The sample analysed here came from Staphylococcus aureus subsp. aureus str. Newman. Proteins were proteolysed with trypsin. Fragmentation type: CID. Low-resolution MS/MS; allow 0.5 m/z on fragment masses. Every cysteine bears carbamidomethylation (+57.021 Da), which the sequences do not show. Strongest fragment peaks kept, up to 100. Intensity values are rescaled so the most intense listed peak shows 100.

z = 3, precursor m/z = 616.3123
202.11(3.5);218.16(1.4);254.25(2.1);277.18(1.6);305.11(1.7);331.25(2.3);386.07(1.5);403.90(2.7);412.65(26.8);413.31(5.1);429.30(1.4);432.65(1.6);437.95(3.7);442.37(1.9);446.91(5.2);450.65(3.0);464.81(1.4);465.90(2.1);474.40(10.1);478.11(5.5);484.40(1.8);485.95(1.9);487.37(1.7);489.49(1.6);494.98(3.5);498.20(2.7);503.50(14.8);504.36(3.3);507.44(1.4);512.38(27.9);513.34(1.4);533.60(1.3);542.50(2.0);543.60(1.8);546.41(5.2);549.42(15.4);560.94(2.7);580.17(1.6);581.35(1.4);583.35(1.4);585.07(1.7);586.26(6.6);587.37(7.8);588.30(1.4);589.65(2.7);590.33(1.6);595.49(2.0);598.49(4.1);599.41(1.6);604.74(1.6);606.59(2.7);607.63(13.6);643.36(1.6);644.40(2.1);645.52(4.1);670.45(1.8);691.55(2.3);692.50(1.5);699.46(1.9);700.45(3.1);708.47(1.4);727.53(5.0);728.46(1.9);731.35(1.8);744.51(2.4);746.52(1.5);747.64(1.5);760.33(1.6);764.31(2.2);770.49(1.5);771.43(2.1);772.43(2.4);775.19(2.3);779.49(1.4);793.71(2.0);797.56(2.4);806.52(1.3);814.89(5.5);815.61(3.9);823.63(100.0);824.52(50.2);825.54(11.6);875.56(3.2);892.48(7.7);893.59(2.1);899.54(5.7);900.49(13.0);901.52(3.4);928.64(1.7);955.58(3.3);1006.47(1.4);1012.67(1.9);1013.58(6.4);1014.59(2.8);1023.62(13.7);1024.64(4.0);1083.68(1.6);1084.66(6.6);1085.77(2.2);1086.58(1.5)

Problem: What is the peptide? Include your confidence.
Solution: SNPSHIGAQMPGSVTEVK[Label:13C(6)15N(2)]
How sure: confident

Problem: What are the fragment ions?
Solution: 823.63 y16^2 | 512.38 b10^2 | 412.65 y8^2 | 549.42 y16^3 | 503.50 b10-18^2 | 1023.62 b10 | 892.48 b9 | 446.91 b9^2 | 727.53 y7 | 1024.64 b10 M+1 | 202.11 b2 | 955.58 y9 | 606.59 y12^2 | 560.94 b11^2 | 797.56 b16^2 | 775.19 y15^2 | 764.31 b8 | 893.59 b9 M+1 | 254.25 y2 | 542.50 y10^2 | 728.46 y7 M+1